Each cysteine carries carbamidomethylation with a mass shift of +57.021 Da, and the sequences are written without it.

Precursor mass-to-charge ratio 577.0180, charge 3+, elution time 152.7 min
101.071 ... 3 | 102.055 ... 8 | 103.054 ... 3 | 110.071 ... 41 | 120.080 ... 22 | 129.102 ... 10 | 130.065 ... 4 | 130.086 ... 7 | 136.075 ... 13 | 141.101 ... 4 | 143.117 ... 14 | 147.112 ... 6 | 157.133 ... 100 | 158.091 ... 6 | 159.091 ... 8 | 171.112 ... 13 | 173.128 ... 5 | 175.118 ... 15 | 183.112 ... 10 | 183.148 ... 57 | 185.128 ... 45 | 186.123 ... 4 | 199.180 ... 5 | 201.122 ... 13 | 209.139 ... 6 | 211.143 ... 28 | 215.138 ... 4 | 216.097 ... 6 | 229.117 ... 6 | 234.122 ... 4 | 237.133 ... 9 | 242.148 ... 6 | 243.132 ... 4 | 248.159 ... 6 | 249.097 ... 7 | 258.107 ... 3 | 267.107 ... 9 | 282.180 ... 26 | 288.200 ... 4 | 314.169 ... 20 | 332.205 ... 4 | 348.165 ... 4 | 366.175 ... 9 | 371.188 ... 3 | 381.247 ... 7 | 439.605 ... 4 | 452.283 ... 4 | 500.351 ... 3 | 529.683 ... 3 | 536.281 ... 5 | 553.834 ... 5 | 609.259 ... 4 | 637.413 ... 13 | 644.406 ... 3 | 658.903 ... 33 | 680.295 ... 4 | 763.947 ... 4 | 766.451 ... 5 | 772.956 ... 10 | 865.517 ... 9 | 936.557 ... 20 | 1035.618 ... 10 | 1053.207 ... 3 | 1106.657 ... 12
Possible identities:
1. AIEVPIAVAVEHVILR - 99%
Theoretical neutral mass: 1728.0298 Da
Error: +1.4 ppm
Share of listed intensity explained: 79%
Bond coverage: 12 of 15
Protein: Ammonium Transporter Family protein (Bm3199, A0A4E9FXL6)
Residues: 168-183
Organism: Brugia malayi
Observed mass: 1728.032 Da
Termini: one end was not made by the enzyme
Order taken from the database: A1-I2, P5-I6, V13-I14
Assignments: {"102.055": "immonium E", "110.071": "immonium H", "143.117": "int. AV-CO", "157.133": "a(2)", "158.091": "y(1)-NH3", "171.112": "int. AV", "175.118": "y(1)", "183.148": "int. PI-CO", "185.128": "b(2)", "201.122": "int. EV-CO", "209.139": "int. HV-CO", "211.143": "int. PI", "215.138": "int. IE-CO", "229.117": "int. EV", "237.133": "int. HV", "242.148": "int. AVA", "243.132": "int. IE", "249.097": "int. EH-H2O", "267.107": "int. EH", "282.180": "int. PIA", "288.200": "y(2)", "314.169": "b(3)", "348.165": "int. VEH-H2O", "366.175": "int. VEH", "381.247": "int. VPIA", "452.283": "int. PIAVA", "500.351": "y(4)", "553.834": "y(10) 2+", "637.413": "y(5)", "658.903": "y(12) 2+", "763.947": "y(14)-H2O 2+", "766.451": "y(6)", "772.956": "y(14) 2+", "865.517": "y(7)", "936.557": "y(8)", "1035.618": "y(9)", "1106.657": "y(10)"}

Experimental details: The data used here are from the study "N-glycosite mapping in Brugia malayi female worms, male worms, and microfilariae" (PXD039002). This sample is of Brugia malayi origin. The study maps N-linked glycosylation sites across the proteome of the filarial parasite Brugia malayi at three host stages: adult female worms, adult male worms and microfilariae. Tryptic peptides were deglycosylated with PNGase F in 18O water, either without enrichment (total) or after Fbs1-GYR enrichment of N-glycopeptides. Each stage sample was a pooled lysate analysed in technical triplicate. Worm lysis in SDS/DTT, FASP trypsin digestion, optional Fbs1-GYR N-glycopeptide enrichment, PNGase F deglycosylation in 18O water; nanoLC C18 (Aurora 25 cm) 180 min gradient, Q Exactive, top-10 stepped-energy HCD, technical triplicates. Experimental condition: material: microfilariae; time: microfilariae; treatment: PNGase F deglycosylation in 18O water; extract: total tryptic peptides (no enrichment). Protein digestion was performed with trypsin. Instrument and fragmentation method: Q Exactive, HCD.